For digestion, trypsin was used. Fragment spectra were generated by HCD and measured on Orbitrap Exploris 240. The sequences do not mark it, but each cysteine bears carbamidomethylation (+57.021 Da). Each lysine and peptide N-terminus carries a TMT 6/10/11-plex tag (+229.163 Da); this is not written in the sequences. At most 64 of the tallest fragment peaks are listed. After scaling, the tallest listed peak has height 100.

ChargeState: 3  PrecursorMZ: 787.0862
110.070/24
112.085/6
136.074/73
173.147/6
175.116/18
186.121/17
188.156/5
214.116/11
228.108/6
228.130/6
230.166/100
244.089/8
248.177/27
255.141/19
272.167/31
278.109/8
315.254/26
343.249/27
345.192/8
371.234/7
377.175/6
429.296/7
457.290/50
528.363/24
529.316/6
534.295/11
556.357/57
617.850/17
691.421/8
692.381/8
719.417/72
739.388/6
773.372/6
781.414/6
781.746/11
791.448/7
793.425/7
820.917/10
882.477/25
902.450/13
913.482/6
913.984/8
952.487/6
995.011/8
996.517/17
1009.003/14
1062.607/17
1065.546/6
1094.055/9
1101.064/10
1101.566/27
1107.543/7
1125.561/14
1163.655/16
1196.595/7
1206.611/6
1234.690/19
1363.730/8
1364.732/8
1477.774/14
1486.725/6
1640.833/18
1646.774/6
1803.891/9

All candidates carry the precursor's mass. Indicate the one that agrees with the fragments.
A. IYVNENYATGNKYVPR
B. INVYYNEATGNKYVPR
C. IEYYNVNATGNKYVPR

Choice B (INVYYNEATGNKYVPR). Matches among the b and y ions: 18 for A, 27 for B and 15 for C.

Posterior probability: 0.99
Assignments: {"y1": 175.116, "y2": 272.167, "y3": 371.234, "y3++": 186.121, "y4": 534.295, "y7": 1062.607, "y8": 1163.655, "y9": 1234.690, "y9++": 617.850, "y10": 1363.730, "y11": 1477.774, "y11++": 739.388, "y12": 1640.833, "y12++": 820.917, "y13": 1803.891, "y13++": 902.450, "y15++": 1009.003, "b1": 343.249, "b2": 457.290, "b3": 556.357, "b4": 719.417, "b5": 882.477, "b6": 996.517, "b7": 1125.561, "b8": 1196.595, "b12++": 913.482, "b13++": 995.011, "y2-NH3": 255.141, "b7-H2O": 1107.543, "a1": 315.254, "a2": 429.296, "a3": 528.363, "a4": 691.421, "p-NH3+++": 781.414, "internal-NV": 214.116, "internal-NE": 244.089, "internal-YN": 278.109, "internal-NVY": 377.175, "internal-GNKY": 692.381, "imm. R-NH3": 112.085, "imm. Y": 136.074, "whole tag": 230.166, "p-NH3+++ iso1": 781.746, "b12++ iso1": 913.984, "y10 iso1": 1364.732}